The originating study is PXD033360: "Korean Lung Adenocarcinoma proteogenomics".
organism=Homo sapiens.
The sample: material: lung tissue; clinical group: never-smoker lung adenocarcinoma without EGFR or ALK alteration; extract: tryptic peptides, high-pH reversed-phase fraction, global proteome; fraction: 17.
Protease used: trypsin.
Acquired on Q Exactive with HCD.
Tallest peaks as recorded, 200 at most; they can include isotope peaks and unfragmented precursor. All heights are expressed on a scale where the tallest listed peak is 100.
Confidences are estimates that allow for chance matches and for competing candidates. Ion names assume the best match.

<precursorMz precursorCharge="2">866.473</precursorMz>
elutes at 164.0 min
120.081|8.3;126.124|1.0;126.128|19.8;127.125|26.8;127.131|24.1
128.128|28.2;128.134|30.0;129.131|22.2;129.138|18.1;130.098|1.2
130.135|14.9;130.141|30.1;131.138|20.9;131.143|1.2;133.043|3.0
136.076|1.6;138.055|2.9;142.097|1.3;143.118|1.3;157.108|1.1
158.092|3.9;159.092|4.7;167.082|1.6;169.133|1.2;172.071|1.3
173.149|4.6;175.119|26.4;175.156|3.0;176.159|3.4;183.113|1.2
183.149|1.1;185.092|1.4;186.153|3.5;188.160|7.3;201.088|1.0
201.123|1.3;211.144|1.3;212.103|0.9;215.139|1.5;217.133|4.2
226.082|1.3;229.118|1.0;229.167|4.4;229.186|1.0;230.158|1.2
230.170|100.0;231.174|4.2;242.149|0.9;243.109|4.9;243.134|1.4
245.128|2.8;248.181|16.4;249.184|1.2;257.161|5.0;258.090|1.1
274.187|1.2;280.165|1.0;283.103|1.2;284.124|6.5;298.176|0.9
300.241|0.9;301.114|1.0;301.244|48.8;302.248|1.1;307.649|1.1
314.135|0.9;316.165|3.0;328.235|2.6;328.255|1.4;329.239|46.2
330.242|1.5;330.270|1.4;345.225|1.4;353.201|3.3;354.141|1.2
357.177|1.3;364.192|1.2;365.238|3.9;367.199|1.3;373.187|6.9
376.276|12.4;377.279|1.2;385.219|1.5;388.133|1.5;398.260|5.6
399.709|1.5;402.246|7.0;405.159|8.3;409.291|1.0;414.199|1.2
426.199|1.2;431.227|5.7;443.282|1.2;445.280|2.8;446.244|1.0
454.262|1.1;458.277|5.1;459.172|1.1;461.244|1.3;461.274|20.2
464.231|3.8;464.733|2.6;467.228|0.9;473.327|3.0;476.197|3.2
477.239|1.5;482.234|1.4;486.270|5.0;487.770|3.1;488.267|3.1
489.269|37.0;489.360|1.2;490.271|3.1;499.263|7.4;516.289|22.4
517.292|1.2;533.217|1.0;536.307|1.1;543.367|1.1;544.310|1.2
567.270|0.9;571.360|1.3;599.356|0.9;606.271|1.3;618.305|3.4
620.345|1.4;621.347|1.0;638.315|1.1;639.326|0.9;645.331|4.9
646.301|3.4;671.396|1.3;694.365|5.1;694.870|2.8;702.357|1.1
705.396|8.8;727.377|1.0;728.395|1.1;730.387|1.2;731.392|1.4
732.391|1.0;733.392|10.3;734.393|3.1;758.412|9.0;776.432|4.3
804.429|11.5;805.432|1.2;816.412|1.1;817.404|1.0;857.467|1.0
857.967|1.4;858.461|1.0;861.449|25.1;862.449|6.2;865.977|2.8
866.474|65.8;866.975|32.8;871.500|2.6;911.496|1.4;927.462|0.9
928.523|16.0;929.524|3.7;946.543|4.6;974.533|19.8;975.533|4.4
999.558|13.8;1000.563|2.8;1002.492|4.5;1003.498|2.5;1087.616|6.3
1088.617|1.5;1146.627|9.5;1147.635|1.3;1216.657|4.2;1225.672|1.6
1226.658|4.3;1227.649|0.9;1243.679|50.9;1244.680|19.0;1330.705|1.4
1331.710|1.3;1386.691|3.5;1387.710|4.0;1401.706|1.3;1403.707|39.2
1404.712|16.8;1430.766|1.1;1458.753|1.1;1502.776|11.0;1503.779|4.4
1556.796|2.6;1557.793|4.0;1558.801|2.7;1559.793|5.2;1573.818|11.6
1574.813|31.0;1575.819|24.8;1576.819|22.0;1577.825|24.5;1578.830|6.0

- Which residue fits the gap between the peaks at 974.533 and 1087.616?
  The gap is 113.083, which matches leucine or isoleucine (L/I), residue mass 113.084.

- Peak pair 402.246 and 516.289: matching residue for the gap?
  The gap equals 114.043 and corresponds to asparagine (N), which has a residue mass of 114.043.

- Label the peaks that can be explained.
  [(120.081, "imm(F)"), (126.124, "reporter"), (126.128, "reporter"), (127.125, "reporter"), (127.131, "reporter"), (128.128, "reporter"), (128.134, "reporter"), (129.131, "reporter"), (129.138, "reporter"), (130.135, "reporter"), (130.141, "reporter"), (131.138, "reporter"), (131.143, "reporter"), (133.043, "imm(C(cam))"), (157.108, "y1-H2O"), (158.092, "y1-NH3"), (172.071, "internal-NG"), (175.119, "y1"), (215.139, "internal-LE-CO"), (217.133, "internal-PF-CO"), (230.170, "tag ion"), (231.174, "tag ion iso1"), (242.149, "internal-AGI"), (243.109, "internal-NGA"), (243.134, "internal-LE"), (245.128, "internal-PF"), (257.161, "y2-NH3"), (258.090, "internal-C[Carbamidomethyl]P"), (274.187, "y2"), (283.103, "internal-ENG-H2O"), (301.114, "internal-ENG"), (301.244, "a1"), (302.248, "a1 iso1"), (316.165, "internal-PFA"), (329.239, "b1"), (330.242, "b1 iso1"), (345.225, "y3"), (357.177, "internal-LEN"), (373.187, "internal-PFAG"), (385.219, "y4-NH3"), (402.246, "y4"), (405.159, "internal-C[Carbamidomethyl]PF"), (414.199, "internal-LENG"), (461.274, "a2"), (476.197, "internal-C[Carbamidomethyl]PFA"), (486.270, "internal-PFAGI"), (489.269, "b2"), (490.271, "b2 iso1"), (499.263, "y5-NH3"), (516.289, "y5"), (517.292, "y5 iso1"), (599.356, "internal-PFAGIL"), (645.331, "y6"), (702.357, "y13²⁺"), (705.396, "a4"), (733.392, "b4"), (734.393, "b4 iso1"), (758.412, "y7"), (776.432, "a5"), (804.429, "b5"), (805.432, "b5 iso1"), (857.467, "parent-H2O²⁺"), (857.967, "parent-NH3²⁺"), (861.449, "b6"), (862.449, "b6 iso1"), (866.474, "parent²⁺"), (866.975, "parent²⁺ iso1"), (871.500, "y8"), (911.496, "y9-NH3"), (928.523, "y9"), (929.524, "y9 iso1"), (946.543, "a7"), (974.533, "b7"), (975.533, "b7 iso1"), (999.558, "y10"), (1000.563, "y10 iso1"), (1087.616, "b8"), (1088.617, "b8 iso1"), (1146.627, "y11"), (1147.635, "y11 iso1"), (1216.657, "b9"), (1225.672, "y12-H2O"), (1226.658, "y12-NH3"), (1243.679, "y12"), (1244.680, "y12 iso1"), (1330.705, "b10"), (1331.710, "b10 iso1"), (1386.691, "y13-NH3"), (1403.707, "y13"), (1404.712, "y13 iso1"), (1430.766, "a12"), (1458.753, "b12")]

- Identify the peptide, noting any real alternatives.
    [TMT6plex]-VC[Carbamidomethyl]PFAGILENGAVR [99%]

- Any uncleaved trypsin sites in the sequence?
  No, none.

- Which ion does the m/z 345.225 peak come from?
  m/z 345.225 is identified as y3, representing the last 3 residues (AVR), charge 1+.

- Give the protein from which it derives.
  Beta-2-glycoprotein 1 (APOH, P02749), residues 83 to 96.